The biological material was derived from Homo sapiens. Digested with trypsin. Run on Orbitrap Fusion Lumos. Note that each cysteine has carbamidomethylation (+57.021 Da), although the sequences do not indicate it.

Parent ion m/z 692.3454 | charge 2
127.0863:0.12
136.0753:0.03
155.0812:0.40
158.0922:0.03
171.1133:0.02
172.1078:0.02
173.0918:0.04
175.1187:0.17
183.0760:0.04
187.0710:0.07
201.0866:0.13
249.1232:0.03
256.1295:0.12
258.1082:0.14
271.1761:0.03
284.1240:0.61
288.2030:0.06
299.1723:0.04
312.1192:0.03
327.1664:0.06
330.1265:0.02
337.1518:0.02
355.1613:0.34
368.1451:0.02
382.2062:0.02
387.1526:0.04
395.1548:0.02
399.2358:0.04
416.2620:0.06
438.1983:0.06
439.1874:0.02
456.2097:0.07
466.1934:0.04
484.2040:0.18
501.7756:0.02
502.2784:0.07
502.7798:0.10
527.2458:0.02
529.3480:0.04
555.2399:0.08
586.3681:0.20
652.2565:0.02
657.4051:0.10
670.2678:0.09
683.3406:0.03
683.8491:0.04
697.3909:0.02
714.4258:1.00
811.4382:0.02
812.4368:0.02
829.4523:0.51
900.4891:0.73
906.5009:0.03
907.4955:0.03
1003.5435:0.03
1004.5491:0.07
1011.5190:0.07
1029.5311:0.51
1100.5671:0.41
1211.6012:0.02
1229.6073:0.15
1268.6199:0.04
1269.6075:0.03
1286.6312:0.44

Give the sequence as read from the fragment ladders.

The precursor at m/z 692.3454 with charge 2+ has a neutral mass of 1382.676 Da.

y ladder from the C-terminus, baseline water + proton = 19.018:
y1 175.1187: +156.1009 = R
y2 288.2030: +113.0843 = L/I
y3 416.2620: +128.0590 = Q
y4 529.3480: +113.0860 = L/I
y5 586.3681: +57.0201 = G
y6 657.4051: +71.0370 = A
y7 714.4258: +57.0207 = G
y8 829.4523: +115.0265 = D
y9 900.4891: +71.0368 = A
y10 1029.5311: +129.0420 = E
y11 1100.5671: +71.0360 = A
y12 1229.6073: +129.0402 = E
y13 1286.6312: +57.0239 = G
Going from the last y ion to the whole peptide (MH+): 97.05 = P

b series read N-terminus first; origin at a proton (1.007):
b2 155.0812: +154.0739 = a gap that could be G + P
b3 284.1240: +129.0428 = E
b4 355.1613: +71.0373 = A
b5 484.2040: +129.0427 = E
b6 555.2399: +71.0359 = A
b7 670.2678: +115.0279 = D

Peptide matched to the spectrum: PGEAEADGAGLQLR, computed mass 1382.679 Da. The steps do not tell L from I, so the letters chosen there are not shown by the ladders.

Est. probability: 99%
Fragment assignments:
127.0863 → a2+
155.0812 → b2+
158.0922 → y1-NH3+
171.1133 → GL internal
173.0918 → EA-CO internal
175.1187 → y1+
183.0760 → EA-H2O internal
187.0710 → GE internal
201.0866 → EA internal
256.1295 → a3+
258.1082 → GEA internal
271.1761 → y2-NH3+
284.1240 → b3+
288.2030 → y2+
299.1723 → GLQ internal
312.1192 → EAE-H2O internal
327.1664 → a4+
330.1265 → EAE internal
337.1518 → b4-H2O+
355.1613 → b4+
387.1526 → GEAE internal
399.2358 → y3-NH3+
416.2620 → y3+
456.2097 → a5+
466.1934 → b5-H2O+
484.2040 → b5+
527.2458 → a6+
529.3480 → y4+
555.2399 → b6+
586.3681 → y5+
652.2565 → b7-H2O+
657.4051 → y6+
670.2678 → b7+
683.3406 → precursor-H2O++
714.4258 → y7+
811.4382 → y8-H2O+
829.4523 → y8+
900.4891 → y9+
1011.5190 → y10-H2O+
1029.5311 → y10+
1100.5671 → y11+
1211.6012 → y12-H2O+
1229.6073 → y12+
1268.6199 → y13-H2O+
1269.6075 → y13-NH3+
1286.6312 → y13+